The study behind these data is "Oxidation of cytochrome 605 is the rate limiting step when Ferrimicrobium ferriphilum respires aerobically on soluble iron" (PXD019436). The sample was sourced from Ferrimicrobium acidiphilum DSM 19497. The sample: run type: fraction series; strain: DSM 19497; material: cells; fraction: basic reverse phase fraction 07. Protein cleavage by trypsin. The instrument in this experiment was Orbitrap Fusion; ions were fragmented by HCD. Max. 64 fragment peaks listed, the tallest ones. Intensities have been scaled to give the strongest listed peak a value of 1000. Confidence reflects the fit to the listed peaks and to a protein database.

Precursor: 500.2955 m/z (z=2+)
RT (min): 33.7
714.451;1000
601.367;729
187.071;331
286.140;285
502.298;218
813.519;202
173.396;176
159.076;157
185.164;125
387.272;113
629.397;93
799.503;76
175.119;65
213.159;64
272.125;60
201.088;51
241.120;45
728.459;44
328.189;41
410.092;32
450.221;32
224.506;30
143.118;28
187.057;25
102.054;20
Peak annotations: y1+ = 175.119; y3+ = 387.272; y4+ = 502.298; y5+ = 601.367; y6+ = 714.451; y7+ = 813.519; b2+ = 187.071; b3+ = 286.140; a2+ = 159.076; VI-CO internal = 185.164; VI internal = 213.159; IVD internal = 328.189
Shortlist:
  DAVIVDIVR (99%)
Calculated monoisotopic mass: 998.5760 Da
Precursor mass error: +0.4 ppm
Matched intensity: 82%
Precursor neutral mass: 998.576 Da
Stretches of unproven order: D1-A2, I7-V8